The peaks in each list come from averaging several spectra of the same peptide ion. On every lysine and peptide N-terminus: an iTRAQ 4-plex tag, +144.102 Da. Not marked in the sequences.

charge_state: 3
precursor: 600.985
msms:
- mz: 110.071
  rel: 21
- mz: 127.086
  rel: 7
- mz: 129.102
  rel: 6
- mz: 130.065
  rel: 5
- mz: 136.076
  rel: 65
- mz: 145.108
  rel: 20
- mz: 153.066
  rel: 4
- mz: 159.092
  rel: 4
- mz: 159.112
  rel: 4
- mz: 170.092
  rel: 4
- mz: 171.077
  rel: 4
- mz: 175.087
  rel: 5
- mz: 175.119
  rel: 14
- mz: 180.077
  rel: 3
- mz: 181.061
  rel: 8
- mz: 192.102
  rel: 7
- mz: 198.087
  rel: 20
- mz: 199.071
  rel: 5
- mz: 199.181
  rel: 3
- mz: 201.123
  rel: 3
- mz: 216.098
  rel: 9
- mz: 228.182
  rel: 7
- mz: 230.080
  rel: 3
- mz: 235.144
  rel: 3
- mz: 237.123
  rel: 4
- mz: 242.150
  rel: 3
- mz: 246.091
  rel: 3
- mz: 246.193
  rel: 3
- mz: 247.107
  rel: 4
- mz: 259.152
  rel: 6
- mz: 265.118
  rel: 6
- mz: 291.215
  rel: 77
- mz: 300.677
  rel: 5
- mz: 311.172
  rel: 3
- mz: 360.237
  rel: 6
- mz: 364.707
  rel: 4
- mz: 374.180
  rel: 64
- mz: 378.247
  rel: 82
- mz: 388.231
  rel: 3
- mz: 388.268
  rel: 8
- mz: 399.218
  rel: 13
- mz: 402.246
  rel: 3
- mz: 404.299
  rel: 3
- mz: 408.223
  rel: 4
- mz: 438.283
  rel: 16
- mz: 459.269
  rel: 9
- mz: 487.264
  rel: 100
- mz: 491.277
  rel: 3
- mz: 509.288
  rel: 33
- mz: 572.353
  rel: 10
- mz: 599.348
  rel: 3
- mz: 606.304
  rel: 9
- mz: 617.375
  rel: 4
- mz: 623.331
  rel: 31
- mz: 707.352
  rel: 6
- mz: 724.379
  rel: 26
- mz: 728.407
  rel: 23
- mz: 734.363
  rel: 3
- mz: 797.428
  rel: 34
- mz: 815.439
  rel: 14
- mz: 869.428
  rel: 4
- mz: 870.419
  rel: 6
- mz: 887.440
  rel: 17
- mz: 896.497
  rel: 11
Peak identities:
136.076	immonium Y
145.108	intact tag
198.087	int. QS-H2O
216.098	int. QS
237.123	int. YT-CO
242.150	int. IQ
246.091	int. NM
247.107	int. YT-H2O
259.152	b_1
265.118	int. YT
291.215	y_1
360.237	y_2-H2O
374.180	b_2
378.247	y_2
459.269	a_3
487.264	b_3
491.277	y_3-H2O
509.288	y_3
606.304	y_4-NH3
623.331	y_4
707.352	y_5-NH3
724.379	y_5
728.407	b_5
797.428	b_6-H2O
815.439	b_6
869.428	y_6-H2O
870.419	y_6-NH3
887.440	y_6
896.497	b_7-H2O
Matches:
#1 NDLIQSVYTNMSK [0.99]
Modified residues: only the fixed ones; Calculated mass: 1799.9331 Da; Residues the ladder does not order: I4-Q5

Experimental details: Sample: Plasmodium falciparum. Tandem mass spectra were obtained by HCD.